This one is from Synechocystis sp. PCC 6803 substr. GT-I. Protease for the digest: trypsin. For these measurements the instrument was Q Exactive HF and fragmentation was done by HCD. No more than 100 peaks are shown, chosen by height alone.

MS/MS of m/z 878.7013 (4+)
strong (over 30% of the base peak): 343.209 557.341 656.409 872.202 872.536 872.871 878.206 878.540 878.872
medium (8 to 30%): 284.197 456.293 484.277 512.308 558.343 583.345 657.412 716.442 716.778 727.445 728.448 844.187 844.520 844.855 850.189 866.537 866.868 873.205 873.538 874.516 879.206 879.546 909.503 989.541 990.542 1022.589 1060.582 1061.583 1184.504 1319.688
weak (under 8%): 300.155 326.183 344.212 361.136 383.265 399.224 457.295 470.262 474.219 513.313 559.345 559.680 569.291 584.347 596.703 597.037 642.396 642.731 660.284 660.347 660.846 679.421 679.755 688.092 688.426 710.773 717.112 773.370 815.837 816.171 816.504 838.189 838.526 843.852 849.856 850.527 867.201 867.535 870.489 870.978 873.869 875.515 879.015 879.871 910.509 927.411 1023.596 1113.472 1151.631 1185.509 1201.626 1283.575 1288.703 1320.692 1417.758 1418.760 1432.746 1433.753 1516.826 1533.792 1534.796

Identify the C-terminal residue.
R = arginine.

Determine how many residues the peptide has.
34 residues long.

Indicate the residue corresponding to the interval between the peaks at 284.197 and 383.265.
The match is valine (V): gap 99.068, residue mass 99.068.

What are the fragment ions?
343.209: y3
456.293: y4
557.341: y5
656.409: y6
727.445: y7
874.516: y8
989.541: y9
1060.582: y10
1432.746: y14
1533.792: y15
284.197: b3
383.265: b4
512.308: b5
583.345: b6
909.503: b9
1022.589: b10
1151.631: b11
326.183: y3-NH3
300.155: internal VEA
361.136: internal TGSD
399.224: internal AVVE
569.291: internal PTQIE
344.212: y3 13C
457.295: y4 13C
513.313: b5 13C
558.343: y5 13C
559.345: y5 13C2
584.347: b6 13C
657.412: y6 13C
728.448: y7 13C
875.515: y8 13C
910.509: b9 13C
990.542: y9 13C
1023.596: b10 13C
1061.583: y10 13C
1433.753: y14 13C
1534.796: y15 13C

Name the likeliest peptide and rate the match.
LAVVEAPTQIENDEGEAVITGSDLADFAVTIPAR
Assignment confidence: firm

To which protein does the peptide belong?
Beta sliding clamp (dnaN, P72856), residues 184 to 217.

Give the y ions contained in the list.
y3, y4, y5, y6, y7, y8, y9, y10, y14 and y15.